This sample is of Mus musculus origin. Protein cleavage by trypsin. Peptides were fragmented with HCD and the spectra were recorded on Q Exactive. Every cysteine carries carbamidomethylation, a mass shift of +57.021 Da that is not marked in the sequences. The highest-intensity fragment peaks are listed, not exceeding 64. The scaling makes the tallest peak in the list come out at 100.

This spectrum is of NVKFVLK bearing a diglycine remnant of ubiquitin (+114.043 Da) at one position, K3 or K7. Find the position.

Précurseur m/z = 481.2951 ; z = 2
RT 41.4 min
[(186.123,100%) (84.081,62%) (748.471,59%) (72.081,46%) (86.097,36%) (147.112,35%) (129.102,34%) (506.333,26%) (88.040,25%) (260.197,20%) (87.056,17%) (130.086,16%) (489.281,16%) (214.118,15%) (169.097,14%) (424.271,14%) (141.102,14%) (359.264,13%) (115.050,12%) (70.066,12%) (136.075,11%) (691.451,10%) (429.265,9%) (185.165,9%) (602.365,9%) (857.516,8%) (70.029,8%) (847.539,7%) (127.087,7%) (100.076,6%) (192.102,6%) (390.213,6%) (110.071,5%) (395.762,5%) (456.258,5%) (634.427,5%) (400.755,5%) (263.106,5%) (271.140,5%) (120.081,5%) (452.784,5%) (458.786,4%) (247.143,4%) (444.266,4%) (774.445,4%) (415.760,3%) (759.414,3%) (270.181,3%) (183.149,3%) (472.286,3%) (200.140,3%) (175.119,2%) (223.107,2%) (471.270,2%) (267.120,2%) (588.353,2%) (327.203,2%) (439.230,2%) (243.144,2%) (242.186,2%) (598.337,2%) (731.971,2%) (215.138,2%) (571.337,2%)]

The observation of y1 at 147.112, y2 at 260.197 and y4 at 506.333 is consistent with K3 and inconsistent with K7. The location is K3: NVK[+114.0429]FVLK.

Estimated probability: 99%
Interpreted peaks: 147.11 [y1], 260.20 [y2], 359.26 [y3], 506.33 [y4], 748.47 [y5], 847.54 [y6], 424.27 [y6++], 214.12 [b2], 456.26 [b3], 129.10 [y1-H2O], 130.09 [y1-NH3], 242.19 [y2-H2O], 415.76 [y6-NH3++], 439.23 [b3-NH3], 87.06 [a1], 186.12 [a2], 472.29 [precursor-H2O++], 247.14 [FV internal], 390.21 [K[+114.0429]F internal], 489.28 [VK[+114.0429]F internal], 588.35 [VK[+114.0429]FV internal], 602.37 [K[+114.0429]FVL internal], 72.08 [imm. V], 84.08 [imm. K-NH3], 86.10 [imm. L/I], 120.08 [imm. F]